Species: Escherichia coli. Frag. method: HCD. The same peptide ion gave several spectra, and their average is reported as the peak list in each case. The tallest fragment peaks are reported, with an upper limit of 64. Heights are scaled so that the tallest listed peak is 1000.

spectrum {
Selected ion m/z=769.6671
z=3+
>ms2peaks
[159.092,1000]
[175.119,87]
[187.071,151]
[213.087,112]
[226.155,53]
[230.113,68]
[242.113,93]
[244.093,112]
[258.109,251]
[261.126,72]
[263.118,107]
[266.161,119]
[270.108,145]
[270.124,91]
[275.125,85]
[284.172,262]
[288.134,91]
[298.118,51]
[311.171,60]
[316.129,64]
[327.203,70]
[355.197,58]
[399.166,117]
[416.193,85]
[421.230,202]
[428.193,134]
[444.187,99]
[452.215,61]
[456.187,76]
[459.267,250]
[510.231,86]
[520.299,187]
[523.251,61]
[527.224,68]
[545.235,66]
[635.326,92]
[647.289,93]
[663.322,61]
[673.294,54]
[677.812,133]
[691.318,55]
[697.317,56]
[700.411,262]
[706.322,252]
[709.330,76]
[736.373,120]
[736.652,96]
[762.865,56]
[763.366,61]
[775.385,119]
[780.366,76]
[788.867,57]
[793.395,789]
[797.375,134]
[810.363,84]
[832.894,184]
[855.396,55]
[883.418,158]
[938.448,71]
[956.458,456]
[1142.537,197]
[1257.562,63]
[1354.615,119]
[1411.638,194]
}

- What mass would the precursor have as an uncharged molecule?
  Subtract 1.00728 from the m/z and multiply the result by 3: 2305.979 Da.

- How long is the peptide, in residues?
  20 residues long.

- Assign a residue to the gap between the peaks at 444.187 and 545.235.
  The distance between the peaks is 101.048, which fits the residue mass of threonine (T), 101.048.

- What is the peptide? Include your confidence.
  AGEWTAS[Phospho]IGPDWYGTDVHHK [0.99]

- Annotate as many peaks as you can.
  284.172	y(2)
421.230	y(3)
520.299	y(4)
635.326	y(5)
736.373	y(6)
793.395	y(7)
956.458	y(8)
1142.537	y(9)
1257.562	y(10)
1354.615	y(11)
677.812	y(11)(2+)
1411.638	y(12)
706.322	y(12)(2+)
762.865	y(13)(2+)
258.109	b(3)
444.187	b(4)
545.235	b(5)
266.161	y(2)-H2O
775.385	y(7)-H2O
938.448	y(8)-H2O
697.317	y(12)-H2O(2+)
797.375	y(14)-H3PO4(2+)
832.894	y(15)-H3PO4(2+)
883.418	y(16)-H3PO4(2+)
527.224	b(5)-H2O
855.396	b(9)-H3PO4
230.113	a(3)
416.193	a(4)
187.071	internal GE
213.087	internal PD
270.108	internal GPD
270.124	internal WT-H2O
275.125	internal HH
288.134	internal WT
298.118	internal EW-H2O
316.129	internal EW
399.166	internal PDW
456.187	internal GPDW
159.092	immonium W
763.366	y(13)(2+)+i

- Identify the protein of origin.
  Glyoxylate/hydroxypyruvate reductase B (ghrB, P37666), residues 127 to 146.

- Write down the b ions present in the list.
  b3, b4 and b5.

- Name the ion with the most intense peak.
  The peak at m/z 159.092 belongs to immonium W, i.e. the immonium ion of tryptophan.

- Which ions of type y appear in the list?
  y2, y3, y4, y5, y6, y7, y8, y9, y10, y11, y12 and y13.